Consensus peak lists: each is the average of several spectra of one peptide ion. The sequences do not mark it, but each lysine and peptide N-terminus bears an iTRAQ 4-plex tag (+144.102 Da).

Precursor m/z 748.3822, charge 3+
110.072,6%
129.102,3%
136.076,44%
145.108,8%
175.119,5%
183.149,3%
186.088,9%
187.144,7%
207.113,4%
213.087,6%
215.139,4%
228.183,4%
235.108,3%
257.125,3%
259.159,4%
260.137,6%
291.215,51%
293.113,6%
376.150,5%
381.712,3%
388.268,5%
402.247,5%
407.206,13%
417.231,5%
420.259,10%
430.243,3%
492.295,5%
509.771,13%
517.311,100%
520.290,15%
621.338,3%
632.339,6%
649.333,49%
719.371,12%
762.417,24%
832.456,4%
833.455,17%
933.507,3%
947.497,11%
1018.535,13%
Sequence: DFIEIANAYETLSDPEK (confidence 0.99)
Elemental formula: C95[13C]6H155N21[15N]2O34
Backbone bonds with an ion: 15 of 16
Order taken from the database: Y9-E10
Matched peaks: 517.311 -> y3, 291.215 -> y1, 649.333 -> b4, 136.076 -> Imm-Y, 762.417 -> b5, 833.455 -> b6, 520.290 -> b3, 407.206 -> b2, 1018.535 -> b8, 719.371 -> y5, 947.497 -> b7, 420.259 -> y2, 186.088 -> internal-AN, 145.108 -> tag ion, 187.144 -> internal-TL-28, 632.339 -> y4, 213.087 -> internal-DP, 293.113 -> internal-YE, 260.137 -> b1, 492.295 -> a3, 402.247 -> y2-18, 832.456 -> y6, 207.113 -> internal-AY-28, 259.159 -> y3^2, 215.139 -> internal-TL, 933.507 -> y7, 257.125 -> internal-ANA, 621.338 -> a4, 235.108 -> internal-AY

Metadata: The sample was prepared from Plasmodium falciparum. The fragments were produced by HCD.